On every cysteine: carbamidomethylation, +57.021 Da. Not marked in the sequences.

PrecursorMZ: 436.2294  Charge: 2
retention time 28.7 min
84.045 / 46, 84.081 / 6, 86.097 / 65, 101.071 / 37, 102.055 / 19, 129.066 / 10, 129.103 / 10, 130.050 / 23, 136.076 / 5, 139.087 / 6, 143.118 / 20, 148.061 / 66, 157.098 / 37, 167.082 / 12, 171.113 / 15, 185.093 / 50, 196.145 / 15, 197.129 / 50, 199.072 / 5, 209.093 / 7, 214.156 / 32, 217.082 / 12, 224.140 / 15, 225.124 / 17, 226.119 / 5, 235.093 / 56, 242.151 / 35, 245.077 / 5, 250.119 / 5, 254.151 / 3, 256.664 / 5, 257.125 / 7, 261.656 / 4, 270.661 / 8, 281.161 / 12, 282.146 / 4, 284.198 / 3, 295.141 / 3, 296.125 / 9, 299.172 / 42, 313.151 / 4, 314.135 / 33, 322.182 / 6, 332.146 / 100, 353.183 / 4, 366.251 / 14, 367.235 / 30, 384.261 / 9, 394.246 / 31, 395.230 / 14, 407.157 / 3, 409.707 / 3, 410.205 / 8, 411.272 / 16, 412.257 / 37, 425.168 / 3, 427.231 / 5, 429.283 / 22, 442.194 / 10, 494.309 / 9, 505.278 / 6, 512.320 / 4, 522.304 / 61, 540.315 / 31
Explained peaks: [(148.06, "y1"), (235.09, "y2"), (332.15, "y3"), (242.15, "b2"), (299.17, "b3"), (412.26, "b4"), (540.32, "b5"), (130.05, "y1-H2O"), (217.08, "y2-H2O"), (314.14, "y3-H2O"), (442.19, "y4-H2O"), (224.14, "b2-H2O"), (225.12, "b2-NH3"), (281.16, "b3-H2O"), (282.15, "b3-NH3"), (394.25, "b4-H2O"), (395.23, "b4-NH3"), (522.30, "b5-H2O"), (101.07, "a1"), (214.16, "a2"), (384.26, "a4"), (512.32, "a5"), (143.12, "int. LG-CO"), (157.10, "int. PS-CO"), (167.08, "int. PS-H2O"), (171.11, "int. LG"), (185.09, "int. PS"), (226.12, "int. QP"), (284.20, "int. LGL"), (295.14, "int. QPS-H2O"), (313.15, "int. QPS"), (84.05, "imm E-H2O"), (86.10, "imm L/I"), (102.06, "imm E")]
Rank 1: QLGLQPSE (99%)
Calculated mass: 870.4447 Da
Mass error: -0.5 ppm
Intensity explained: 77%
From protein: Acyl-CoA dehydrogenase family member 10 (ACAD10, Q6JQN1)
Position in protein: 200-207
Measured neutral mass: 870.444 Da

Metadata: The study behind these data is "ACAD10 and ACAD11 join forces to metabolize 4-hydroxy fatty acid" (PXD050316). Sample source (organism): Homo sapiens. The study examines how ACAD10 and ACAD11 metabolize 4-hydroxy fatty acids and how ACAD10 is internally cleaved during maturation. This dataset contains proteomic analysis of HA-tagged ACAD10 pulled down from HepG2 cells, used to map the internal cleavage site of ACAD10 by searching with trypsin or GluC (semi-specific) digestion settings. Experimental condition: material: cell lysate affinity pull-down; extract: anti-HA pull-down. The protease here was Glu-C. Mass spectrometer Orbitrap Fusion Lumos, fragmentation HCD.